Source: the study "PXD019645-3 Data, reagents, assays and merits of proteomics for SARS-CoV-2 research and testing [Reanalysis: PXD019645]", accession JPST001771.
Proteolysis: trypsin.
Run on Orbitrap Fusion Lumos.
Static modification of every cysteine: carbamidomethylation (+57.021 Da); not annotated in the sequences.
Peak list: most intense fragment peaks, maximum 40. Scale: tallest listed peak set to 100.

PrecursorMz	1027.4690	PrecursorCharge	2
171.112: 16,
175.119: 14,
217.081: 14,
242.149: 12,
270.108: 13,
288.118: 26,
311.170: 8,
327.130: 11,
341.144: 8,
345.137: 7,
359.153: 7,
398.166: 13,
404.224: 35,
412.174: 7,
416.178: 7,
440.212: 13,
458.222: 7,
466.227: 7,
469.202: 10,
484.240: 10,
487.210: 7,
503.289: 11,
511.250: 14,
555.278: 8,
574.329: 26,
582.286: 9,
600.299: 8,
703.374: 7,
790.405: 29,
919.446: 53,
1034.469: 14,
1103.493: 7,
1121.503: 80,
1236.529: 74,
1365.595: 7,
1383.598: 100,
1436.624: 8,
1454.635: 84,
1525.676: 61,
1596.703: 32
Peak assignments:
y13 1383.60
y14 1454.64
y11 1121.50
y12 1236.53
y15 1525.68
y9 919.45
y4 404.22
y16 1596.70
y8 790.41
y6 574.33
internal ASE 288.12
b2 171.11
internal SE 217.08
y1 175.12
y10 1034.47
b6-H2O 511.25
internal ASE-H2O 270.11
b5-H2O 440.21
b3 242.15
y5 503.29
b7-H2O 582.29
b4-H2O 311.17
y14-H2O 1436.62
b7 600.30
y7 703.37
y11-H2O 1103.49
internal ASEA 359.15
internal GASE 345.14
b5 458.22
y13-H2O 1365.60
Rank 1: LGASEAAAFDSDESEAVGATR 99%
Formula: C84H132N24O36
Monoisotopic mass: 2052.9236 Da
Intensity explained: 90%
Backbone bonds with an ion: 16 of 20
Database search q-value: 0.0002
Precursor neutral mass: 2052.923 Da
Order not shown by the fragments: L1-G2, S4-E5, G18-T20